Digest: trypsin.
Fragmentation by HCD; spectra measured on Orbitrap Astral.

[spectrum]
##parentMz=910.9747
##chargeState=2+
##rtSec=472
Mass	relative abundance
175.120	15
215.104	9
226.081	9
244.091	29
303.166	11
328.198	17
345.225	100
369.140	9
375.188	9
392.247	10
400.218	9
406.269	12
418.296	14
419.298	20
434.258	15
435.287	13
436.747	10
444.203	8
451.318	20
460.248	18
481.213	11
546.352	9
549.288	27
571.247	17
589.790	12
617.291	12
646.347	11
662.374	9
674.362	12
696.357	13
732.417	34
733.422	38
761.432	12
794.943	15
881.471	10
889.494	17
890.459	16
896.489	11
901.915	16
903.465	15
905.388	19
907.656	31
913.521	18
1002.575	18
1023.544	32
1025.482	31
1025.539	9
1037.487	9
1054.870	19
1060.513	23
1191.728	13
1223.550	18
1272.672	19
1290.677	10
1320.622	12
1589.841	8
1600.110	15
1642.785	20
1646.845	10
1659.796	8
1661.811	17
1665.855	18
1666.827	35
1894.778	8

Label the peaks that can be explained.
175.12 is y1; 345.23 is y3; 460.25 is y4; 1060.51 is y10; 1272.67 is y12; 434.26 is b1; 549.29 is b2; 662.37 is b3; 761.43 is b4; 889.49 is b5; 1002.58 is b6; 1290.68 is b9; 1646.85 is b13; 328.20 is y3-NH3; 406.27 is a1; 244.09 is int. ADG

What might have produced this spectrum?
* (tmtpro)-EDLVQIC(cam)GAADGIR - 99%

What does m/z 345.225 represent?
Peak m/z 345.225 -> y3: the last 3 residues (GIR), charge 1+.

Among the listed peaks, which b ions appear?
b1, b2, b3, b4, b5, b6, b9 and b13.

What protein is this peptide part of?
Upstream-binding protein 1 (UBP1, Q9NZI7), residues 403 to 416.

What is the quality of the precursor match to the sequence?
The error is -4.1 ppm, given a calculated m/z of 910.9784.